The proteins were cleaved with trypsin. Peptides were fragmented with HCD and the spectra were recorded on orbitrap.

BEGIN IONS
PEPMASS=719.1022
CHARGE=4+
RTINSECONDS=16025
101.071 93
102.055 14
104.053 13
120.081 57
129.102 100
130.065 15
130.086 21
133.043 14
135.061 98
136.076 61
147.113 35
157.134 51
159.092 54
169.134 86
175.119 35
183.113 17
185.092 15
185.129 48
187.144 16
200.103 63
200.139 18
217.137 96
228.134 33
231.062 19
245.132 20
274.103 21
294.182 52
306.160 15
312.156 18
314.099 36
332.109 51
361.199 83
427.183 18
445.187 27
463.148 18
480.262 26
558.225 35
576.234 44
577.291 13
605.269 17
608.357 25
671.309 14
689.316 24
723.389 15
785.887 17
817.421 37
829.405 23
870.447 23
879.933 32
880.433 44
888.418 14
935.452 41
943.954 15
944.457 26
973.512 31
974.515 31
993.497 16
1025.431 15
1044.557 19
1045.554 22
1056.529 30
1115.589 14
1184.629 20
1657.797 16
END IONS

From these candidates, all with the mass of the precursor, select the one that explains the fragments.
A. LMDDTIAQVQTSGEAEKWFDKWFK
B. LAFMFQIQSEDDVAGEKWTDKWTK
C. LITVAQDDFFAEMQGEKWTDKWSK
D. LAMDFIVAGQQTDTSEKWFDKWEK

A

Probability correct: 99%
Assigned peaks: 101.07 is Q immonium | 102.06 is E immonium | 104.05 is M immonium | 120.08 is F immonium | 129.10 is y1-H2O | 130.09 is y1-NH3 | 147.11 is y1 | 159.09 is W immonium | 217.14 is a2 | 245.13 is b2 | 274.10 is int SGE | 294.18 is y2 | 314.10 is int DDT-H2O | 332.11 is int DDT | 463.15 is int MDDT | 480.26 is y3 | 558.23 is b5-H2O | 576.23 is b5 | 608.36 is y4 | 671.31 is b6-H2O | 689.32 is b6 | 723.39 is y5 | 785.89 is y12^2+ | 829.41 is y13^2+ | 870.45 is y6 | 879.93 is y14^2+ | 880.43 is y14^2+ iso1 | 888.42 is b8 | 935.45 is y15-NH3^2+ | 943.95 is y15^2+ | 944.46 is y15^2+ iso1 | 993.50 is y16^2+ | 1056.53 is y7 | 1184.63 is y8 | 1657.80 is y13